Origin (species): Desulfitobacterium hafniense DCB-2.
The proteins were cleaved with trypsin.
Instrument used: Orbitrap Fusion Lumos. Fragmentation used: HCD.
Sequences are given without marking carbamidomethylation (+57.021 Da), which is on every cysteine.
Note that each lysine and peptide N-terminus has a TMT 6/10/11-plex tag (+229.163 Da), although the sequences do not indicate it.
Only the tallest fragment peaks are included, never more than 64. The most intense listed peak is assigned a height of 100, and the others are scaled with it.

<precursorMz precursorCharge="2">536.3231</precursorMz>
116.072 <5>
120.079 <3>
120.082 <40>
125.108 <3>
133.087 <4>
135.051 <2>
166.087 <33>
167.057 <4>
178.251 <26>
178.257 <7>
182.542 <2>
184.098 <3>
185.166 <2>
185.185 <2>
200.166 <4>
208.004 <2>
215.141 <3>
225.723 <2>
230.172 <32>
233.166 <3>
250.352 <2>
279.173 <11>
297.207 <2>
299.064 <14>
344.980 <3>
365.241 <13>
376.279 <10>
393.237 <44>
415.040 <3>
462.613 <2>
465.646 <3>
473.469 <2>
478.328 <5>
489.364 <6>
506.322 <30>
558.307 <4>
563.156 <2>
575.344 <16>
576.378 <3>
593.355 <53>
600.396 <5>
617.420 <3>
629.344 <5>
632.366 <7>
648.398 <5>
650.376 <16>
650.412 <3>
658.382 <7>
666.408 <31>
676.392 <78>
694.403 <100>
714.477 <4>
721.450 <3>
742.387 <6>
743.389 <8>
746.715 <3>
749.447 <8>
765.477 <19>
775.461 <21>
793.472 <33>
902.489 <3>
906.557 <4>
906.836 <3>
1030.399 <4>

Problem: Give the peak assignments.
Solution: 120.082 imm. F | 166.087 y1+ | 230.172 intact tag | 279.173 y2+ | 365.241 a1+ | 393.237 b1+ | 478.328 a2+ | 506.322 b2+ | 575.344 b3-H2O+ | 593.355 b3+ | 666.408 a4+ | 676.392 b4-H2O+ | 694.403 b4+ | 765.477 a5+ | 775.461 b5-H2O+ | 793.472 b5+ | 906.557 b6+

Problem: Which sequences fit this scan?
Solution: YLSTVLF, 98%

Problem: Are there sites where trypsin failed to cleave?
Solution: Missed sites: 0.